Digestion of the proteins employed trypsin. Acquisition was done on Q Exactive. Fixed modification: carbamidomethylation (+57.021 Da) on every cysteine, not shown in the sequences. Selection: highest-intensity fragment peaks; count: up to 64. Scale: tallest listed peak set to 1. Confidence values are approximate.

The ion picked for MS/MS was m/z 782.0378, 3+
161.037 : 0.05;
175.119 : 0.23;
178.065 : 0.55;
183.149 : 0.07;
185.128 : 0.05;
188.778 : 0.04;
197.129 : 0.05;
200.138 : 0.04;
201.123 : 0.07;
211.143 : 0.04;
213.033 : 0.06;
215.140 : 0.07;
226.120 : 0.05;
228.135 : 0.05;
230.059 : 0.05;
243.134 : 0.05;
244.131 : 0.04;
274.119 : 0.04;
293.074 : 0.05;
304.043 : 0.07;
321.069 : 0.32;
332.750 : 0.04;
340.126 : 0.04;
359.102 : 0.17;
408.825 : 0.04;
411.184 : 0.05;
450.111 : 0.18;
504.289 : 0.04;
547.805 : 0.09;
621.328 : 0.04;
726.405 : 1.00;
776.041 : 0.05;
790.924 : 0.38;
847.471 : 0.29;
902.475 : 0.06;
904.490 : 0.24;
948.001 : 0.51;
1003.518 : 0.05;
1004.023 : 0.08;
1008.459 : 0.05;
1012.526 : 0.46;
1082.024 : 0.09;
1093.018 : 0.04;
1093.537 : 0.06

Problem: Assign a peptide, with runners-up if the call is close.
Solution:
* CCESNLEPLFSGYIETLRR - 99%

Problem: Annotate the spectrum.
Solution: 175.119 y1, 183.149 internal PL-CO, 197.129 internal TL-H2O, 200.138 internal NL-CO, 211.143 internal PL, 215.140 internal TL, 228.135 internal NL, 243.134 internal LE, 293.074 a2, 321.069 b2, 450.111 b3, 504.289 y8(2+), 547.805 y9(2+), 621.328 y10(2+), 726.405 y12(2+), 776.041 precursor-H2O(3+), 790.924 y13(2+), 847.471 y14(2+), 904.490 y15(2+), 948.001 y16(2+), 1003.518 y17-H2O(2+), 1004.023 y17-NH3(2+), 1012.526 y17(2+)

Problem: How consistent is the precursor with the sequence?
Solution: Error -3.1 ppm vs. calculated m/z 782.0402.

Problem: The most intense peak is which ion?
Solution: m/z 726.405 corresponds to y12(2+), i.e. the last 12 residues (PLFSGYIETLRR), charge 2+.